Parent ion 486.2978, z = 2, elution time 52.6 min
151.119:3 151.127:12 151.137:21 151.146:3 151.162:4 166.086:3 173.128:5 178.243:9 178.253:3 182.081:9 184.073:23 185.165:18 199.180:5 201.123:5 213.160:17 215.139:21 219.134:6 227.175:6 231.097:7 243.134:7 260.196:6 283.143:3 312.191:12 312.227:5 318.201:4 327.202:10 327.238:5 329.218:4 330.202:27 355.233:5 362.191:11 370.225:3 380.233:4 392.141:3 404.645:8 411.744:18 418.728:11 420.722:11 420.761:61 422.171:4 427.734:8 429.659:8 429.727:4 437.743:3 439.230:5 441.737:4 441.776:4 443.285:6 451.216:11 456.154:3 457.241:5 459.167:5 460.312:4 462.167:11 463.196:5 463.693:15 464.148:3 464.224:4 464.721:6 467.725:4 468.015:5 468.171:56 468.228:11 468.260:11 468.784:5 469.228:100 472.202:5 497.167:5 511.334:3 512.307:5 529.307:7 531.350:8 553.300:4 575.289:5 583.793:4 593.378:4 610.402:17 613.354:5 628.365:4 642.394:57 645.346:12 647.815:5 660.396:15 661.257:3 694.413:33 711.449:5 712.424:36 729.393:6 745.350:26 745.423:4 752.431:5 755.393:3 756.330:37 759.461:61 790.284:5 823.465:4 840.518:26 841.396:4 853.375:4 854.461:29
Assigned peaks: 411.744 b7-H2O++, 610.402 b5, 362.191 y3, 243.134 y2-H2O, 227.175 b2, 355.233 b3, 199.180 a2, 327.238 a3, 711.449 b6, 823.465 b7-NH3, 593.378 b5-NH3, 745.423 y6, 511.334 b4
Interpretation: LLQRVTEL 80%
Likely also present: VLVEATVKL (2+), giving 213.160 b2, 260.196 y2, 312.227 b3, 460.312 y4, 512.307 b5, 531.350 y5, 613.354 b6, 660.396 y6, 712.424 b7, 759.461 y7, 840.518 b8

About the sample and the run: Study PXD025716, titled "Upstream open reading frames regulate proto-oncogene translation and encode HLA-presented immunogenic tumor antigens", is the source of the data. Organism(s): Homo sapiens. Experimental condition: material: CD34-enriched hematopoietic progenitor cells from mobilized blood; clinical group: benign (no hematological malignancy); extract: HLA class I peptides (W6/32 immunoaffinity); method: nano-LC-MS/MS, Orbitrap Fusion Lumos, CID, positive. The peptides were measured without protease digestion. The fragmentation method was CID.